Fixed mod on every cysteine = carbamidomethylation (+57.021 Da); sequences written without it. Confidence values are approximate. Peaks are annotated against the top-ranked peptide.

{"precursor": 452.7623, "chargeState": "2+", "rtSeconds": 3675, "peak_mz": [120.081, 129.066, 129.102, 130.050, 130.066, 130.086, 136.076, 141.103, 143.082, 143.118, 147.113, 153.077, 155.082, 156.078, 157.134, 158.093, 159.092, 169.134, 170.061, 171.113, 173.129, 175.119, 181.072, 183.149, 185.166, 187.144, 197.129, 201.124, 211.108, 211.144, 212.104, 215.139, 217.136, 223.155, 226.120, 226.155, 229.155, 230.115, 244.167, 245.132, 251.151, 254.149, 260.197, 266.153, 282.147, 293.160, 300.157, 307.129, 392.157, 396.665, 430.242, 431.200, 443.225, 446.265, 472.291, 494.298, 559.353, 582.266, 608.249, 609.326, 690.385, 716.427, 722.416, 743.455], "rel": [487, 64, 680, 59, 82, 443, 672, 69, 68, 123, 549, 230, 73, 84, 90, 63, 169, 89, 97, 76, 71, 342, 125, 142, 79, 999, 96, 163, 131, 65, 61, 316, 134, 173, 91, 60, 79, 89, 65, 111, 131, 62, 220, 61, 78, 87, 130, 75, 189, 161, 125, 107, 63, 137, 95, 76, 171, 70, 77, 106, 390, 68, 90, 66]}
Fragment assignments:
mz,ion
129.102,y1-H2O
130.086,y1-NH3
147.113,y1
187.144,a2
197.129,b2-H2O
215.139,b2
260.197,y2
282.147,LGE-H2O internal
300.157,LGE internal
446.265,y4
559.353,y5
690.385,y6
Top hit: TLMLGELK
Match confidence: 0.99
Mods: none; Monoisotopic mass: 903.5099 Da; Precursor error: +0.1 ppm; Observed mass: 903.510 Da; Stretches of unproven order: T1-L2, G5-E6

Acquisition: The origin of the sample is Sporothrix sp. EVs lyophilized, bead-lysed in 8 M urea, reduced (DTT), alkylated (iodoacetamide), trypsin-digested, stage-tip desalted; nanoLC C18 90-min gradient on Orbitrap Exploris 480, DDA with HCD. Proteolysis: trypsin. These are HCD spectra acquired on Orbitrap Exploris 480.